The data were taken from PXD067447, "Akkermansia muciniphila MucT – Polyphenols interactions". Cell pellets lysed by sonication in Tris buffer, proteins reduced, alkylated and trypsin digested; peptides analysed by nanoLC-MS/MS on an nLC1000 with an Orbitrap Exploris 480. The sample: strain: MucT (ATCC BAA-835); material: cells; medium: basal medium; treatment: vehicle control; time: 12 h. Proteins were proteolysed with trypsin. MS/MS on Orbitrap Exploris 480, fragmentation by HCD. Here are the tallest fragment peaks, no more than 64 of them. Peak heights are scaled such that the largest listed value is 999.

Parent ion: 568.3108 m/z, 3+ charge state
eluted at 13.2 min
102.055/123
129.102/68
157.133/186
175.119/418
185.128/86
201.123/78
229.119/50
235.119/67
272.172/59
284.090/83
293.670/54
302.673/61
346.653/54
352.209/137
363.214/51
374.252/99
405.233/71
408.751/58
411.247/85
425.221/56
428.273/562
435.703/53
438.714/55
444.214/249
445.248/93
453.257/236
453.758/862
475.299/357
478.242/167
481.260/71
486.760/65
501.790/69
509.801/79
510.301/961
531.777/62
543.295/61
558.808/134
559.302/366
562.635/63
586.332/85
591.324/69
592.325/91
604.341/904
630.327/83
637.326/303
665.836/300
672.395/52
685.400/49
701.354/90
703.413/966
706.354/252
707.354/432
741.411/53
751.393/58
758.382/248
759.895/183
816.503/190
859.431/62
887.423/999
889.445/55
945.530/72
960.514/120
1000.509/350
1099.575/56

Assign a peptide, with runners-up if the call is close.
{"AIDRSSQEIVETAKR": "confident"}

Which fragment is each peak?
102.055: immonium E | 157.133: a2 | 175.119: y1 | 185.128: b2 | 201.123: ID-CO internal | 229.119: ID internal | 293.670: y5-H2O²⁺ | 302.673: y5²⁺ | 352.209: y6²⁺ | 374.252: y3 | 408.751: y7²⁺ | 435.703: b8-NH3²⁺ | 444.214: b8²⁺ | 475.299: y4 | 543.295: b5 | 562.635: precursor-NH3³⁺ | 586.332: y5-H2O | 604.341: y5 | 630.327: b6 | 685.400: y6-H2O | 703.413: y6 | 751.393: y13-NH3²⁺ | 758.382: b7 | 759.895: y13²⁺ | 816.503: y7 | 859.431: a8 | 887.423: b8 | 945.530: y8 | 1000.509: b9 | 1099.575: b10

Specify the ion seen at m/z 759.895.
The peak at m/z 759.895 is the ion y13²⁺, which here means the last 13 residues (DRSSQEIVETAKR), charge 2+.

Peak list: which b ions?
b2, b5, b6, b7, b8, b9 and b10.